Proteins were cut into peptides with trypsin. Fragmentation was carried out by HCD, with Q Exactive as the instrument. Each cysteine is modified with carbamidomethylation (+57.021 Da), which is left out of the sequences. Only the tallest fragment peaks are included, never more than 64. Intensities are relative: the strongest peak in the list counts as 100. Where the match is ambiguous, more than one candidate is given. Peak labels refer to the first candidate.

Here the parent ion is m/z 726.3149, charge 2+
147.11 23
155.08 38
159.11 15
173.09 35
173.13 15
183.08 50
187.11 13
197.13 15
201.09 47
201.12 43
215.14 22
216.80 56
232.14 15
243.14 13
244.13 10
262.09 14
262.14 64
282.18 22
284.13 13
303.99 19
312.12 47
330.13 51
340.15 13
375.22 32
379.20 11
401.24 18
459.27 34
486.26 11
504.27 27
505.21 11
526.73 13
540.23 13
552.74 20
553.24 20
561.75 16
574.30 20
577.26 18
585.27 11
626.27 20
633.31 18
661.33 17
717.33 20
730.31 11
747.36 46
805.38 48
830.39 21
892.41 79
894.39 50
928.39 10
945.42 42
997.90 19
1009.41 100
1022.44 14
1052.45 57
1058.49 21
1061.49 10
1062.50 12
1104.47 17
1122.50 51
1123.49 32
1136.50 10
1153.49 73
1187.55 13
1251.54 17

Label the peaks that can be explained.
y(1) +K (147.11), y(2) +D (262.14), y(3) +L (375.22), y(4) +E (504.27), y(5) +E (633.31), y(6) +N (747.36), y(7) +M(ox) (894.39), y(8) +D (1009.41), y(8)(2+) (505.21), y(9) +L (1122.50), y(9)(2+) (561.75), y(10) +E (1251.54), y(10)(2+) (626.27), b(2) +EA (201.09), b(3) +E (330.13), y(2)-H2O (244.13), y(4)-H2O (486.26), y(7)-CH4SO (830.39), y(8)-CH4SO (945.42), y(9)-CH4SO (1058.49), y(9)-NH3(2+) (553.24), b(2)-H2O (183.08), b(3)-H2O (312.12), b(5)-H2O (540.23), a(2) (173.09), internal EL-CO (215.14), internal EL (243.14)

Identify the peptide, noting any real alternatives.
1. EAELDM(ox)NEELDK (confidence 99%)

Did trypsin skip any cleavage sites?
It has none.

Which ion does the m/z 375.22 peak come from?
m/z 375.22 = y(3); the last 3 residues (LDK), charge 1+.

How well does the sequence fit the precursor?
The expected m/z is 726.3140, making the error +1.3 ppm.